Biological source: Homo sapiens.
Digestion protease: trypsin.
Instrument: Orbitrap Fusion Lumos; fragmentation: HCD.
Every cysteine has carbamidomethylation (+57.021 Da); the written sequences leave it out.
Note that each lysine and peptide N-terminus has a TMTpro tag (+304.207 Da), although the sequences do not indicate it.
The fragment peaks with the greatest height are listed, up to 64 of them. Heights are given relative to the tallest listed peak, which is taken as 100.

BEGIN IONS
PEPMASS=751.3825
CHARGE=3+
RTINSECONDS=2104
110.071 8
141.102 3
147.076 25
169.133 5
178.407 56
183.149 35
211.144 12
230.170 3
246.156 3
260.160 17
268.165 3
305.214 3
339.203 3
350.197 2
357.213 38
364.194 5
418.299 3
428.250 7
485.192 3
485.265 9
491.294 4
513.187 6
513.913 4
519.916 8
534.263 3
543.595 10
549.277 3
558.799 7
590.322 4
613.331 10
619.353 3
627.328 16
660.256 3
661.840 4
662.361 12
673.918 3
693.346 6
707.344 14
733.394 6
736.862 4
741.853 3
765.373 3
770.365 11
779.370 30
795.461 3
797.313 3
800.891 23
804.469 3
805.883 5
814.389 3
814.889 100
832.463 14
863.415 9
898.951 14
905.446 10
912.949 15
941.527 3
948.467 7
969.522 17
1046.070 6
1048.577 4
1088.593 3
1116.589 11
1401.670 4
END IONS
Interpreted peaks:
| m/z | ion |
|---|---|
| 147.08 | y1+ |
| 260.16 | y2+ |
| 357.21 | y3+ |
| 428.25 | y4+ |
| 491.29 | b1+ |
| 619.35 | b2+ |
| 733.39 | b3+ |
| 832.46 | b4+ |
| 969.52 | b5+ |
| 485.27 | b5++ |
| 1116.59 | b6+ |
| 558.80 | b6++ |
| 627.33 | b7++ |
| 707.34 | b8++ |
| 779.37 | b10++ |
| 814.89 | b11++ |
| 863.42 | b12++ |
| 912.95 | b13++ |
| 948.47 | b14++ |
| 339.20 | y3-H2O+ |
| 741.85 | b9-H2O++ |
| 770.37 | b10-H2O++ |
| 805.88 | b11-H2O++ |
| 804.47 | a4+ |
| 941.53 | a5+ |
| 1088.59 | a6+ |
| 183.15 | int(PL-CO) |
| 211.14 | int(PL) |
| 268.17 | int(APV) |
| 110.07 | immonium H |
| 305.21 | intact tag |
Ranked matches:
1. WQNVHFHCSGAPVAPLQ [very strong, 99%]
Mods: only the fixed ones
Formula: C96[13C]7H151N27[15N]2O26S
Intensity explained: 65%
Protein's organism: Homo sapiens
Precursor neutral mass: 2251.126 Da
Order not shown by the fragments: S9-G10